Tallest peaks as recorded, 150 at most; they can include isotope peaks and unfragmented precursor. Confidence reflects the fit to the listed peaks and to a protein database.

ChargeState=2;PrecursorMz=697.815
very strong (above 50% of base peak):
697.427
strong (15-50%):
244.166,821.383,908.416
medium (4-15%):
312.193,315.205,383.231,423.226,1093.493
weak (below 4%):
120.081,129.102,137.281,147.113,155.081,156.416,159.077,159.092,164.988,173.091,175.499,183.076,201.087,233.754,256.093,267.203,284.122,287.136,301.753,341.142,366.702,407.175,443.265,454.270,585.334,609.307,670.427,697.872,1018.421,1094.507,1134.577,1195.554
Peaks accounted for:
147.113,y1 +K
423.226,y3 +FE
609.307,y4 +W
821.383,y6 +PD
908.416,y7 +S
1093.493,y9 +GQ
201.087,b2 +EA
129.102,y1-H2O
183.076,b2-H2O
284.122,b3-H2O
341.142,b4-H2O
173.091,a2
159.077,internal TG
287.136,internal TGQ
120.081,imm F
159.092,imm W
Assignment: EATGQSPDWFEK
How sure: 99%
Mods: none | Calculated mass: 1393.6150 Da | Bonds covered: 7 of 11

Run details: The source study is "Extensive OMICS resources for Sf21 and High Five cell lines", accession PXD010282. The study's record names Spodoptera frugiperda and Trichoplusia ni. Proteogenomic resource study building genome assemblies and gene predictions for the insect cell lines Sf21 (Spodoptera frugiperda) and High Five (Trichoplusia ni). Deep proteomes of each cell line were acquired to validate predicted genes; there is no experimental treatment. Conditions of this sample: strain: High Five; material: cells; extract: tryptic peptides, high pH reversed-phase prefractionated; method: MaxQuant Andromeda peak list, HCD FTMS. Enzymatic digestion was performed using trypsin. Multiply charged fragments may be listed at their singly charged m/z, since the data were charge-deconvoluted.